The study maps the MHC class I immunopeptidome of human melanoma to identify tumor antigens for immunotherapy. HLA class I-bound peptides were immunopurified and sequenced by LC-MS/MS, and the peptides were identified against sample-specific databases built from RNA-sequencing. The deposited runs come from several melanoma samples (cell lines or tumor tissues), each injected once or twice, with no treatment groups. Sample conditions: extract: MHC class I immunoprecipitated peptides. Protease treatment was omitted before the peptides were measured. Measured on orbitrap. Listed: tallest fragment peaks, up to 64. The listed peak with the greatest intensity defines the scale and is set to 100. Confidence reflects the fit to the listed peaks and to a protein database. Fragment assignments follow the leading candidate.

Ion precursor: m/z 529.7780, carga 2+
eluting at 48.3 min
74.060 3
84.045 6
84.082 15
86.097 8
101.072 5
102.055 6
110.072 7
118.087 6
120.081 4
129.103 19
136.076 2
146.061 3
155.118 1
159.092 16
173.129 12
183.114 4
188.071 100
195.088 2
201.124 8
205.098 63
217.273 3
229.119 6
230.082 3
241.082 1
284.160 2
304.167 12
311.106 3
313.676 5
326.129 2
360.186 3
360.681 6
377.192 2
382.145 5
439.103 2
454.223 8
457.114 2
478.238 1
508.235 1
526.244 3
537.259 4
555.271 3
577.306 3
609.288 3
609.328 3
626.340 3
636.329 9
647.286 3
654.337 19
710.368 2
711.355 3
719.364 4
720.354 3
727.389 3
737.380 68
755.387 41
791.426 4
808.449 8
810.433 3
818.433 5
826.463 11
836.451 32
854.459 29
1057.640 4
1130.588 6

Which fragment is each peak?
y1+ +W (205.098); y2+ +V (304.167); b4+ (454.223); b5+ +T (555.271); b6+ +V (654.337); b7+ +T (755.387); b8+ +V (854.459); b5-H2O+ (537.259); b6-H2O+ (636.329); b7-H2O+ (737.380); b8-H2O+ (836.451); a6+ (626.340); a7+ (727.389); a8+ (826.463); TV-CO internal (173.129); TV-H2O internal (183.114); GH internal (195.088); TV internal (201.124); MGH internal (326.129); imm(T) (74.060); imm(K-NH3) (84.082); imm(H) (110.072); imm(W) (159.092)

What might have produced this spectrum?
KMGHTVTVW [99%]

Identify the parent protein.
Cytokine-like nuclear factor N-PAC (GLYR1, Q49A26), residues 288 to 296.

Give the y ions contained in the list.
y1 and y2.

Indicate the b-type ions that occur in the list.
b4, b5, b6, b7 and b8.

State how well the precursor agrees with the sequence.
Theoretical m/z = 529.7762, thus error = +3.4 ppm.